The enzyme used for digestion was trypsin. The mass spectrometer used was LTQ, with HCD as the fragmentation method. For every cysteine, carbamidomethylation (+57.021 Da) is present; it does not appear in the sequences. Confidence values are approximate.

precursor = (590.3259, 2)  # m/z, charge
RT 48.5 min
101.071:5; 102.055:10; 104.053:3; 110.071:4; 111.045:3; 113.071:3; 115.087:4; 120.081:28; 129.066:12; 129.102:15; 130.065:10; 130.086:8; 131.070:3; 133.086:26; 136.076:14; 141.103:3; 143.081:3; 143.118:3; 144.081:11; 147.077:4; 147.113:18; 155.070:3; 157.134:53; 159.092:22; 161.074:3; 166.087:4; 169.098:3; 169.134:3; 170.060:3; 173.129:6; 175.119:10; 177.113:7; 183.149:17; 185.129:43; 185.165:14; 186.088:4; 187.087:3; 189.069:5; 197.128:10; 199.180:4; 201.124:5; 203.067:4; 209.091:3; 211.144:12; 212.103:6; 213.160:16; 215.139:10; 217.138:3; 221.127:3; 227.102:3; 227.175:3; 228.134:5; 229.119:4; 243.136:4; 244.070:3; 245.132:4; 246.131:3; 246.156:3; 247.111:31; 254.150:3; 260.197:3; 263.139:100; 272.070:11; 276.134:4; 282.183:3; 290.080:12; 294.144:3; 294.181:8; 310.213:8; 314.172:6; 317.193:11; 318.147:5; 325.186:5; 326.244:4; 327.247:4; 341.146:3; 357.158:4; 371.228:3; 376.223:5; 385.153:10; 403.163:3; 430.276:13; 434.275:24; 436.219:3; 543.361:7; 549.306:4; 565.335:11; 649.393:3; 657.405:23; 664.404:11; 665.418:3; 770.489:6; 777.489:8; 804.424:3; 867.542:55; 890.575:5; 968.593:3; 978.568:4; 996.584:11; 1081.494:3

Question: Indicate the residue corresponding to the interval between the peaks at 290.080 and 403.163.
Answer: The residue mass of leucine or isoleucine (L/I) is 113.084, which matches the gap of 113.083.

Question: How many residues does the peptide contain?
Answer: The peptide has 10 residues.

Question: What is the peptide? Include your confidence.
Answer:
- ECIIVGTLFK	0.99

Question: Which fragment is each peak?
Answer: a1 (102.055), imm. F (120.081), y1-H2O (129.102), y1-NH3 (130.086), y1 (147.113), b2-H2O (272.070), b2 (290.080), y2 (294.181), b3-H2O (385.153), b3 (403.163), y5 (565.335), y6 (664.404), y7 (777.489), y8 (890.575)
Probable second peptide in the scan: ALEPINLLAAR, 2+, precursor 590.85. Ions: y1 (175.119), b2 (185.129), y2 (246.156), b3 (314.172), y3 (317.193), y4 (430.276), y5 (543.361), y6 (657.405), y7 (770.489), y8 (867.542), y9 (996.584)